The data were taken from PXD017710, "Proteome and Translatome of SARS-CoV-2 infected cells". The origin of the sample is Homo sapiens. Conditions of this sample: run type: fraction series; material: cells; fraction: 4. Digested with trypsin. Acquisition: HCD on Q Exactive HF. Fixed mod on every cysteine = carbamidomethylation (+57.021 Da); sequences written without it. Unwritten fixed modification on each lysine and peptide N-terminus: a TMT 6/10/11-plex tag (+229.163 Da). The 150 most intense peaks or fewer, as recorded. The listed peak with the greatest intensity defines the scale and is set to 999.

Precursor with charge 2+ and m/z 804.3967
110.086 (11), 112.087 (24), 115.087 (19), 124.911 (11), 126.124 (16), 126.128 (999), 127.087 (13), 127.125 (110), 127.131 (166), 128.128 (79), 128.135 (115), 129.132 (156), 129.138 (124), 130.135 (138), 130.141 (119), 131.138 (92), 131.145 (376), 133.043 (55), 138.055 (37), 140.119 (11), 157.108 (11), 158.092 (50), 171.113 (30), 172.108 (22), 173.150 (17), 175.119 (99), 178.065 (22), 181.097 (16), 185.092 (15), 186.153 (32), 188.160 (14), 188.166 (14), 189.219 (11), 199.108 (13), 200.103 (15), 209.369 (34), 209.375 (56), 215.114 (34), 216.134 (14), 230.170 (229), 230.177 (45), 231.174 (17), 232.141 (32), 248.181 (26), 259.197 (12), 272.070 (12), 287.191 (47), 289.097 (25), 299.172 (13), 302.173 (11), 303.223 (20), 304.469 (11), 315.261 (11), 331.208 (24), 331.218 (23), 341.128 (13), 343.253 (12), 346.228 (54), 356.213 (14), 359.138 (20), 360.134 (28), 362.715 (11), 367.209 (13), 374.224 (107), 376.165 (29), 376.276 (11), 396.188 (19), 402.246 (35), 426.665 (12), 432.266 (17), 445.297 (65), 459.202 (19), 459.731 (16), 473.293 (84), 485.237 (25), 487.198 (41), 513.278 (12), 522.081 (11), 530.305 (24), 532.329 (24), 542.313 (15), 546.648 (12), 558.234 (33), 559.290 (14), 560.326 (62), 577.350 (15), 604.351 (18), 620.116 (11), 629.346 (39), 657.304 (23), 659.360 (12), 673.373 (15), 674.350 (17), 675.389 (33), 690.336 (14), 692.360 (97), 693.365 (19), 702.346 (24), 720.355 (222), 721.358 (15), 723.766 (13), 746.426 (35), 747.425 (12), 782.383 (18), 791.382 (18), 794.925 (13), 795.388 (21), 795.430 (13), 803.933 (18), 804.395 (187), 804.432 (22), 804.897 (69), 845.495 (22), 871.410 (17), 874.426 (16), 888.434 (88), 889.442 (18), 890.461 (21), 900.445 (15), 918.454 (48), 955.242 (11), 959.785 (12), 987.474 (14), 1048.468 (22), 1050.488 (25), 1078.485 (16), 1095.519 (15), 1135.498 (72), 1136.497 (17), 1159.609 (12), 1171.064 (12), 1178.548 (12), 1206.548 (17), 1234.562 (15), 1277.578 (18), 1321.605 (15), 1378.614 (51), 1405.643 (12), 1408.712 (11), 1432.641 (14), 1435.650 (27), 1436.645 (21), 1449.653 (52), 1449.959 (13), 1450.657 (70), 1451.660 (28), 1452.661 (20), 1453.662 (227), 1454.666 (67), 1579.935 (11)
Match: GSVSCPTCQAVGR
Confidence in the match: very high, 99%
Chemical formula: C61[13C]4H111N20[15N]O22S2 | Calculated monoisotopic mass: 1606.7759 Da | Error: +1.9 ppm | Intensity explained: 74% | Bonds covered: 12 of 12 | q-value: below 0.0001 | Protein: Zinc finger protein 512 (ZNF512, Q96ME7) | Residues: 167-179 | Organism: Homo sapiens | Residues the ladder does not order: none
Fragment annotation:
ion	m/z
imm. R-NH3	112.087
tag reporter	126.124
tag reporter	126.128
tag reporter	127.125
tag reporter	127.131
tag reporter	128.128
tag reporter	128.135
tag reporter	129.132
tag reporter	129.138
tag reporter	130.135
tag reporter	130.141
tag reporter	131.138
tag reporter	131.145
imm. C(cam)	133.043
y1-H2O	157.108
y1-NH3	158.092
int(AV)	171.113
int(QA-CO)	172.108
y1	175.119
int(PT-H2O)	181.097
int(PT)	199.108
int(QA)	200.103
y2-NH3	215.114
tag ion	230.170
tag ion+i	231.174
y2	232.141
a1	259.197
b1	287.191
int(CQ)	289.097
int(QAV)	299.172
y3	331.208
int(CPT-H2O)	341.128
a2	346.228
b2-H2O	356.213
int(CPT)	359.138
int(CQA)	360.134
b2	374.224
y4	402.246
a3	445.297
int(CQAV)	459.202
b3	473.293
int(PTCQ)	487.198
y5-NH3	513.278
y5	530.305
a4	532.329
b4-H2O	542.313
int(PTCQA)	558.234
b4	560.326
int(PTCQAV)	657.304
y6	690.336
a5	692.360
a5+i	693.365
b5-H2O	702.346
b5	720.355
b5+i	721.358
y7	791.382
prec-H2O²⁺	795.388
prec²⁺	804.395
prec²⁺+i	804.897
y8-NH3	871.410
y8	888.434
y8+i	889.442
a7	890.461
b7-H2O	900.445
b7	918.454
y9	1048.468
a8	1050.488
b8	1078.485
y10	1135.498
y10+i	1136.497
a9	1178.548
b9	1206.548
y11	1234.562
b10	1277.578
y12	1321.605